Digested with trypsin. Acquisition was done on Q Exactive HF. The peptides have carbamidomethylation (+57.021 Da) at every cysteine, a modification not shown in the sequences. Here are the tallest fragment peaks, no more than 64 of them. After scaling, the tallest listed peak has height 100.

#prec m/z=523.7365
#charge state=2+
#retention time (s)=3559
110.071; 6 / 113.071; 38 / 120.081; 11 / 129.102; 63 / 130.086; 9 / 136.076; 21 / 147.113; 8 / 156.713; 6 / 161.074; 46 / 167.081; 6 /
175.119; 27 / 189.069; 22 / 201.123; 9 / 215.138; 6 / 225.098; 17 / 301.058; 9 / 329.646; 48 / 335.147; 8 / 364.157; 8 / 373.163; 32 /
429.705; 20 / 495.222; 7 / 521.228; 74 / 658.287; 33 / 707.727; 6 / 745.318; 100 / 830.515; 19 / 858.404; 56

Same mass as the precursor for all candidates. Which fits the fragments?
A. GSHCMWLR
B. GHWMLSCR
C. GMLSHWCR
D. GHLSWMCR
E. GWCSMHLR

GMLSHWCR, labeled C. b and y ion matches: 2 for A, 3 for B, 11 for C, 3 for D and 2 for E.

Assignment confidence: 99%
Fragment ions: 175.119 (y1) | 335.147 (y2) | 521.228 (y3) | 658.287 (y4) | 329.646 (y4++) | 745.318 (y5) | 373.163 (y5++) | 858.404 (y6) | 429.705 (y6++) | 495.222 (y7++) | 189.069 (b2) | 364.157 (y5-H2O++) | 161.074 (a2) | 201.123 (int. LS) | 225.098 (int. SH) | 110.071 (imm. H)